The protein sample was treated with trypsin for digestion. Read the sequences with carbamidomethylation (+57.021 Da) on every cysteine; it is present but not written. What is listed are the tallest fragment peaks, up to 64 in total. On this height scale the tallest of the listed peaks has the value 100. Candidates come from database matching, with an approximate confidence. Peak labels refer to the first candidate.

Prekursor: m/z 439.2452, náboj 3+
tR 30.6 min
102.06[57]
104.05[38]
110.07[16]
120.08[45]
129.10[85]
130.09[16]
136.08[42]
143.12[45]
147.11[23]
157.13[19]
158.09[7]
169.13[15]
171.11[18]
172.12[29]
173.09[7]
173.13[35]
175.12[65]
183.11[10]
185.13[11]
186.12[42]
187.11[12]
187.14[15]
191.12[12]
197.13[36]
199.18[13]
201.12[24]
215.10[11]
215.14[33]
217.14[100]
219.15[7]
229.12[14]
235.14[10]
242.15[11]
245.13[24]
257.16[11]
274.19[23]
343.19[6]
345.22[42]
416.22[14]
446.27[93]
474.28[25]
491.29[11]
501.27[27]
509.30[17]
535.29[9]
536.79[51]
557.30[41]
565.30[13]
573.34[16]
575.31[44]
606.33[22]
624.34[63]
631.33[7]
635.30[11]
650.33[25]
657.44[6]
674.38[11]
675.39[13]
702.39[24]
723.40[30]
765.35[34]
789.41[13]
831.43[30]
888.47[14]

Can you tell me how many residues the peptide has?
12 residues in total.

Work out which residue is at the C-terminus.
Arginine, written R.

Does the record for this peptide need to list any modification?
No, nothing to report.

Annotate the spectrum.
{"y1 +R": 175.12, "y2 +V": 274.19, "y3 +A": 345.22, "y4 +T": 446.27, "y5 +E": 575.31, "y6 +V": 674.38, "y7 +D": 789.41, "y1-NH3": 158.09, "y2-NH3": 257.16, "y5-H2O": 557.30, "b5-H2O": 509.30, "b6-H2O": 624.34, "b7-H2O": 723.40, "a1": 102.06, "a2": 215.14, "internal KVD": 343.19}

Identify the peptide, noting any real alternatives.
  ELGKVDVETAVR - confident, 99%
Probably mixed in: MLAGLEEVNKGR, charge 3, m/z 439.57; its peaks: b2 245.13, y4 474.28, y5 573.34, y6 702.39, y7 831.43